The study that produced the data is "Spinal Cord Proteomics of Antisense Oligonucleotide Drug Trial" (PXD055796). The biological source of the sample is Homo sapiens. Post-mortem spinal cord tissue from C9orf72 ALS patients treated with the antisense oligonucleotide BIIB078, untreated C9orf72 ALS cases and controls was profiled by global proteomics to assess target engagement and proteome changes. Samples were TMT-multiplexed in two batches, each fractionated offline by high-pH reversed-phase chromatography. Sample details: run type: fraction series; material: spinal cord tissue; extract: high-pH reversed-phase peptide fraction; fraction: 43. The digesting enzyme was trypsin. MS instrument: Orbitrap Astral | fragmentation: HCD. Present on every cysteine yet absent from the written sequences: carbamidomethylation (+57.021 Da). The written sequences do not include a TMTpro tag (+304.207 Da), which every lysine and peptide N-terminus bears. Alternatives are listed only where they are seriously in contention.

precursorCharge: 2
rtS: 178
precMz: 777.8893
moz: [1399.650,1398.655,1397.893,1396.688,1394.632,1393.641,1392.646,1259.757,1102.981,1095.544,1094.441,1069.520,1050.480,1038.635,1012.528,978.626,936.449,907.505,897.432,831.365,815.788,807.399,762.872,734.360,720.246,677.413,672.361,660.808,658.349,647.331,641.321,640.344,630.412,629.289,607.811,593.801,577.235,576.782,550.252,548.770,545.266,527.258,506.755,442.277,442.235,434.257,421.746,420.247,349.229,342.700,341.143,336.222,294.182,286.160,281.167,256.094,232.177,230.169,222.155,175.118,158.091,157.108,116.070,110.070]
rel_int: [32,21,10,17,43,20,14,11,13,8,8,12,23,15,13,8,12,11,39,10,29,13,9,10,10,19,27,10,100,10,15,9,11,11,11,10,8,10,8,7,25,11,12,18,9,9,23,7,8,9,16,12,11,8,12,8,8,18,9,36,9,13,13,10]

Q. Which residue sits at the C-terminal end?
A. Arginine, R.

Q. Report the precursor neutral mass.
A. 1553.764 Da, obtained as 2 × (m/z − 1.00728).

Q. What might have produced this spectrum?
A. {"AENYDIPSADR": "98%"}

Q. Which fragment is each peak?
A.
y1 175.118
y5 545.266
y6 658.349
y8 936.449
y9 1050.480
b5 897.432
y1-H2O 157.108
y1-NH3 158.091
y5-H2O 527.258
y6-H2O 640.344
y6-NH3 641.321

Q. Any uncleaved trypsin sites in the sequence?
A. No missed cleavages.